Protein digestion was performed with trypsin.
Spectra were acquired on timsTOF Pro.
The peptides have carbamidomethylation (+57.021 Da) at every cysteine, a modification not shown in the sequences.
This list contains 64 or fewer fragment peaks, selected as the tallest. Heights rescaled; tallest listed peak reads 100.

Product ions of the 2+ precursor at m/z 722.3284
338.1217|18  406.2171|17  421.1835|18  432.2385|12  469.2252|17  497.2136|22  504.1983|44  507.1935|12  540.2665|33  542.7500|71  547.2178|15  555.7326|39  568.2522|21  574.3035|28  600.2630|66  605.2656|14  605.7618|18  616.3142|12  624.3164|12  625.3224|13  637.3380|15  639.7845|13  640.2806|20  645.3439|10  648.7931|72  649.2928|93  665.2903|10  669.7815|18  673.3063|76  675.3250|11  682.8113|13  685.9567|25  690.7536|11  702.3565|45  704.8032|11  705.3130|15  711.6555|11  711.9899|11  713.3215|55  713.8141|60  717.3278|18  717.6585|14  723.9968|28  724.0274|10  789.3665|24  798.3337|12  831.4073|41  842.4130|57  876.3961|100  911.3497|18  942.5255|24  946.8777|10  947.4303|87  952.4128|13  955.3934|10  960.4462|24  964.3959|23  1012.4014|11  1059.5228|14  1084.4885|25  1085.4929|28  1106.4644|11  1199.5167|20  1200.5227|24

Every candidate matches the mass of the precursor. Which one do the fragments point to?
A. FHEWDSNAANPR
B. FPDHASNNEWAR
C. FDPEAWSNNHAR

B (FPDHASNNEWAR). The matched b and y ions number 2 for A, 13 for B and 3 for C.

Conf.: almost certain
Ion assignments: 421.1835 = internal-PDHA; 432.2385 = y(3); 497.2136 = b(4); 542.7500 = y(9) 2+; 568.2522 = b(5); 600.2630 = y(10) 2+; 639.7845 = y(11)-H2O 2+; 640.2806 = y(11)-NH3 2+; 648.7931 = y(11) 2+; 649.2928 = y(11) 2+ 13C; 675.3250 = y(5); 713.3215 = prec-H2O 2+; 713.8141 = prec-NH3 2+; 789.3665 = y(6); 876.3961 = y(7); 947.4303 = y(8); 1012.4014 = b(9); 1084.4885 = y(9); 1085.4929 = y(9) 13C; 1199.5167 = y(10); 1200.5227 = y(10) 13C